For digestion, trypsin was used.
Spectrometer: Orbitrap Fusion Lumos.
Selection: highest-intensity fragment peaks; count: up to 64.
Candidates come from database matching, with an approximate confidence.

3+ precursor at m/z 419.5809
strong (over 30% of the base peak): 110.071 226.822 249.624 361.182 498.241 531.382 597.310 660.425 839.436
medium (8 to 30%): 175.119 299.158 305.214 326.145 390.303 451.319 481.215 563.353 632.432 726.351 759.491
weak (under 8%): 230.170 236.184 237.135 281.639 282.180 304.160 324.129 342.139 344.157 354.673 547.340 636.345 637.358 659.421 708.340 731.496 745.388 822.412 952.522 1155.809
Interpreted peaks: [(110.071, "immonium H"), (175.119, "y1+"), (237.135, "VH internal"), (249.624, "y4++"), (299.158, "y5++"), (304.160, "y2+"), (305.214, "whole tag"), (324.129, "HGE internal"), (344.157, "y3-NH3+"), (354.673, "y6-H2O++"), (361.182, "y3+"), (390.303, "a1+"), (481.215, "y4-NH3+"), (498.241, "y4+"), (531.382, "b2+"), (597.310, "y5+"), (632.432, "a3+"), (660.425, "b3+"), (708.340, "y6-H2O+"), (726.351, "y6+"), (731.496, "a4+"), (759.491, "b4+"), (822.412, "y7-NH3+"), (839.436, "y7+")]
Potential peptides:
#1 (+304.21)-ILEVHGER: 0.99
Mass error: -0.0 ppm
Explained intensity: 86%
Observed mass: 1255.721 Da
Residues whose order the peaks leave open: none